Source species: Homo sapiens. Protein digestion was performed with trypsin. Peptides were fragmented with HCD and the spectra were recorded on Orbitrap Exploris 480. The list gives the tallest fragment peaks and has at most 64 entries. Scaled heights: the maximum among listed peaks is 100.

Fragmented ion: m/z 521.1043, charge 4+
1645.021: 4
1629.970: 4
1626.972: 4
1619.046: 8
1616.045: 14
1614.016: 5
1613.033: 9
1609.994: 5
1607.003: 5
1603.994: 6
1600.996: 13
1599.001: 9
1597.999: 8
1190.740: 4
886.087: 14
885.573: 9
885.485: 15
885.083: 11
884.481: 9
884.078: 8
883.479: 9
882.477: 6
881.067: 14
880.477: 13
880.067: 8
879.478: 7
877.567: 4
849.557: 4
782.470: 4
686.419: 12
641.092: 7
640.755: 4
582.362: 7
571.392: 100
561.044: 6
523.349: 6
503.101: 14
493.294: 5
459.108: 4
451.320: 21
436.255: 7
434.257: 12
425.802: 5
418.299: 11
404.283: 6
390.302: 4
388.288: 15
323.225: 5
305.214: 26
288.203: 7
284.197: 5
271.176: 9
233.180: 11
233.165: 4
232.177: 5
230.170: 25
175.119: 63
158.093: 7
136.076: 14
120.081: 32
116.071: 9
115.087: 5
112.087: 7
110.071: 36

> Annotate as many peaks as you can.
y1+: 175.119
y2+: 288.203
y5+: 571.392
y6+: 686.419
b2++: 425.802
b6+++: 523.349
b7+++: 561.044
y1-NH3+: 158.093
y2-NH3+: 271.176
GLI internal: 284.197
imm R-NH3: 112.087
cleaved tag: 305.214

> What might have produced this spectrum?
1. [+304.2071]-K[+304.2071]LIK[+304.2071]DGLIIR 0.98